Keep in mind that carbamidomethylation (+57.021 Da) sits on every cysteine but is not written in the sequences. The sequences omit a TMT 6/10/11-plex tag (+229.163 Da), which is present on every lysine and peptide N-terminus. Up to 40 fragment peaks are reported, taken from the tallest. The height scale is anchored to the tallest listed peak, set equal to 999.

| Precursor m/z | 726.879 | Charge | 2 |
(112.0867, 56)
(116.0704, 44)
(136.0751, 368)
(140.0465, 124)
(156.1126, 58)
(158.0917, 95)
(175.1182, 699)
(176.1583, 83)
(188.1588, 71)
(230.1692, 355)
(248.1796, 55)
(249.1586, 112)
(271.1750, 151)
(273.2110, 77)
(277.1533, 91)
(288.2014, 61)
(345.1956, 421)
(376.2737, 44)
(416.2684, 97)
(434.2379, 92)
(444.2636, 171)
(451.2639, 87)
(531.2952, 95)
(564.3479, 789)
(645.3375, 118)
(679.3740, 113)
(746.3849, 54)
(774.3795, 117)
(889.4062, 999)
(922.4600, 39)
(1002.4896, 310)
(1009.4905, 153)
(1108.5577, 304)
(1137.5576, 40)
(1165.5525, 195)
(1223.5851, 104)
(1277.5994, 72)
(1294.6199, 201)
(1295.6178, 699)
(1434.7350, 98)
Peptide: DVSNEDIYIR
Probability: 99%
Monoisotopic mass: 1451.7459 Da
Matched intensity: 78%
Bond coverage: 9 of 9
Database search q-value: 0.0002
Stretches of unproven order: none
Marked peaks: b6 = 889.4062, y4 = 564.3479, y1 = 175.1182, b1 = 345.1956, imm Y = 136.0751, tag ion = 230.1692, b7 = 1002.4896, y9 = 1108.5577, b8 = 1165.5525, b2 = 444.2636, y8 = 1009.4905, y2-NH3 = 271.1750, b4 = 645.3375, b5 = 774.3795, y5 = 679.3740, internal IY-CO = 249.1586, a2 = 416.2684, b3 = 531.2952, y1-NH3 = 158.0917, y3-NH3 = 434.2379, internal IY = 277.1533, y3 = 451.2639, y2 = 288.2014, imm R-NH3 = 112.0867, a5 = 746.3849, a8 = 1137.5576, y7 = 922.4600

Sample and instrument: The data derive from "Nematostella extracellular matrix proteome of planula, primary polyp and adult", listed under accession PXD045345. The specimen is from Nematostella vectensis. Sample details: material: decellularized mesoglea (extracellular matrix). The protease used was trypsin. What were the spectra measured on? Q Exactive.